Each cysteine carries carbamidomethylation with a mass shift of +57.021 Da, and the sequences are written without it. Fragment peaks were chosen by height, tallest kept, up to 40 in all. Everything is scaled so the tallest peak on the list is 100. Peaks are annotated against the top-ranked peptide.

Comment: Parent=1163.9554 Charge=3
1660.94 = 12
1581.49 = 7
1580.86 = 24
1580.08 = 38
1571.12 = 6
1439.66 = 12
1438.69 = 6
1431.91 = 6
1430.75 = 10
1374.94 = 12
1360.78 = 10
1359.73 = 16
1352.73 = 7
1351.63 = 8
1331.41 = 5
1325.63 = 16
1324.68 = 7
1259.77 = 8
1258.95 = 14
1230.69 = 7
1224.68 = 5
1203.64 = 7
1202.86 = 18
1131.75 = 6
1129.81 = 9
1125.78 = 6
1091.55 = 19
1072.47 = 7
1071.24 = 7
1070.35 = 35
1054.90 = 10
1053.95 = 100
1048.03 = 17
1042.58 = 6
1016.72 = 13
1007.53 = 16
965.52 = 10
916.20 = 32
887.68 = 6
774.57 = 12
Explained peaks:
774.57 → y7
887.68 → y8
965.52 → y19^2
1016.72 → y9
1053.95 → y30^3
1070.35 → y21^2
1091.55 → y31^3
1129.81 → y10
1202.86 → y23^2
1258.95 → y11
1259.77 → y11 isotope
1324.68 → y25^2
1351.63 → b12
1352.73 → b12 isotope
1359.73 → y12
1360.78 → y12 isotope
1430.75 → y13 or b13-H2O
1438.69 → y27^2
1571.12 → y30-H2O^2
1580.08 → y30^2
Peptide matches:
1. FALPNAEVMIHQPLGGAQGQATEIEIAANHILK[+8.0142], 0.90
Calculated monoisotopic mass: 3488.8330 Da; Intensity explained: 62%; Bonds covered: 13 of 32; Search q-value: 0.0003; Protein match: ATP-dependent Clp protease proteolytic subunit (clpP, A6QF76); Position in protein: 113-145; Observed mass: 3488.844 Da; Order not fixed by the main ion series: F1-A2, P4-A6, E7-V8, M9-I10, H11-Q12, P13-L14, G15-A21, A27-K33

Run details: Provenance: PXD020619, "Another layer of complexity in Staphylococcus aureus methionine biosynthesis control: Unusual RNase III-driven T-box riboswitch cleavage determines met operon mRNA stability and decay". The material is from Staphylococcus aureus subsp. aureus str. Newman. The proteins underwent trypsin digestion. Spectra were acquired by CID fragmentation. The fragment scans are low resolution (about ±0.5 m/z).